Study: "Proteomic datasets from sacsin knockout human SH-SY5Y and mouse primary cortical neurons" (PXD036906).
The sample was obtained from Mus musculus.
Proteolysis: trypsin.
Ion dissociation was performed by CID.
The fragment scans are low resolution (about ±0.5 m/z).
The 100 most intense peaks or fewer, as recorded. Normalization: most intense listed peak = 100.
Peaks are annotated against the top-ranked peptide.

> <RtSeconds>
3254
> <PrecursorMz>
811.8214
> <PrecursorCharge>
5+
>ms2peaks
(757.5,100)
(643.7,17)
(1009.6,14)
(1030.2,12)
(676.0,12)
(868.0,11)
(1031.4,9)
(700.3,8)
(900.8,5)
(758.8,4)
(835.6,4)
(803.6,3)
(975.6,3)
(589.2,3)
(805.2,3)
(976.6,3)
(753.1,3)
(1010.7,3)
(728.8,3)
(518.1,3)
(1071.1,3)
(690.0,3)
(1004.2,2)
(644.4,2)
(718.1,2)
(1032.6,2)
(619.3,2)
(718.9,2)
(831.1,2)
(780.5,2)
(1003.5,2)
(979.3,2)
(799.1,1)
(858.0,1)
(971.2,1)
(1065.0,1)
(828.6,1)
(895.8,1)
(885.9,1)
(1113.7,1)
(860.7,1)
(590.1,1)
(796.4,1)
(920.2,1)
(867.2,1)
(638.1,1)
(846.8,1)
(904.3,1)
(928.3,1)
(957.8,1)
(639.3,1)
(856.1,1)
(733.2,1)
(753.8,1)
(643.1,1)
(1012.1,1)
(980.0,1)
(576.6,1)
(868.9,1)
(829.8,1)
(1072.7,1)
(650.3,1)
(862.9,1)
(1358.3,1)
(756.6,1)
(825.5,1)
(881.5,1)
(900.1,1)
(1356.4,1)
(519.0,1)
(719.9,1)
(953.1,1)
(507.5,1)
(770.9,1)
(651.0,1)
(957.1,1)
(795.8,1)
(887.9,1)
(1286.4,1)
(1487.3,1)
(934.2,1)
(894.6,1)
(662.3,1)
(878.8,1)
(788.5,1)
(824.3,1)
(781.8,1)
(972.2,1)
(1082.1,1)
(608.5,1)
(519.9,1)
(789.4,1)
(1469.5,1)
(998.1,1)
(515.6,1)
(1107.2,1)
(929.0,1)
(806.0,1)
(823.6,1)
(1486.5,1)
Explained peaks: 518.1 [y5] | 519.0 [y5 M+1] | 589.2 [y6] | 590.1 [y6 M+1] | 700.3 [b17 3+ or y7-H2O] | 718.1 [y7] | 1030.2 [y10] | 1031.4 [y10 M+1]
Proposed peptides:
  [+229.1629]-FRPQTISRPLMGLGQADK[+229.1629]DEGPGDPSQEAGTQGR (probable)
PTMs: a TMT 6/10/11-plex tag on the N-terminus and a TMT 6/10/11-plex tag on K18 | Theoretical neutral mass: 4054.0696 Da | Intensity explained: 13% | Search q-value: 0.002 | Protein match: Opioid growth factor receptor (Ogfr, Q99PG2) | Position in protein: 285-318 | Precursor neutral mass: 4054.071 Da